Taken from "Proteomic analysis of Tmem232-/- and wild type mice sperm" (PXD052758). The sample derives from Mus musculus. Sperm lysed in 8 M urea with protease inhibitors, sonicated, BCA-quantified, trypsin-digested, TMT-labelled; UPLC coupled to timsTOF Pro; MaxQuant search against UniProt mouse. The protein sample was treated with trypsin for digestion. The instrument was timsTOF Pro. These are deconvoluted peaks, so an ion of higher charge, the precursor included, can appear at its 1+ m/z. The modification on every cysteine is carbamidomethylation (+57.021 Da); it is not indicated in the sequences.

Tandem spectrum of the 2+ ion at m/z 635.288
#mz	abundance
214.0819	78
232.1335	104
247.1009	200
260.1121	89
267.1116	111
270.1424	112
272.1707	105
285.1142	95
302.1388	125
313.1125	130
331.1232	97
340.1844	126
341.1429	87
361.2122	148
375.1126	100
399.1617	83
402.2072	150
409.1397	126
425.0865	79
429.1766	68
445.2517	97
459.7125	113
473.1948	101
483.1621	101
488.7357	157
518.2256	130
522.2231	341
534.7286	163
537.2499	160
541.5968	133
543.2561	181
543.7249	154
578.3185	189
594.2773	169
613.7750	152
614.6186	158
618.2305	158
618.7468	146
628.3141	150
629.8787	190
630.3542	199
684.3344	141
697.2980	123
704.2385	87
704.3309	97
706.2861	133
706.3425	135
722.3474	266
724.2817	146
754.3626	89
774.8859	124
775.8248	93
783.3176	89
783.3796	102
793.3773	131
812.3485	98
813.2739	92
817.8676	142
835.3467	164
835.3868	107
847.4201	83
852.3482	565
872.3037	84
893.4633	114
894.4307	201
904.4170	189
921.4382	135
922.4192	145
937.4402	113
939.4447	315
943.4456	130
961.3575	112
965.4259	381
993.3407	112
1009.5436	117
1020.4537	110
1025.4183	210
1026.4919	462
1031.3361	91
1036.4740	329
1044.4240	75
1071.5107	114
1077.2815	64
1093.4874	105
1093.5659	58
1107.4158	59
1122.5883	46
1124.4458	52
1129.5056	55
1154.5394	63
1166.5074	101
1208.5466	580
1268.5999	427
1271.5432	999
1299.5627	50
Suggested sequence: DQSPASHEIATN
Match confidence: almost certain
PTMs: none | Molecular formula: C51H80N16O22 | Share of listed intensity explained: 20% | Cleavages seen: 7 of 11 | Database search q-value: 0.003 | Cleavage: one end was not made by the enzyme | Order not shown by the fragments: P4-S6, H7-E8, T11-N12
Peak assignments: b3-H2O 313.1125 | b3 331.1232 | y6 684.3344 | b7-NH3 706.2861 | b8 852.3482 | y9-H2O 921.4382 | y9-NH3 922.4192 | a9 937.4402 | y9 939.4447 | b9 965.4259 | y10 1026.4919 | b10 1036.4740 | y11 1154.5394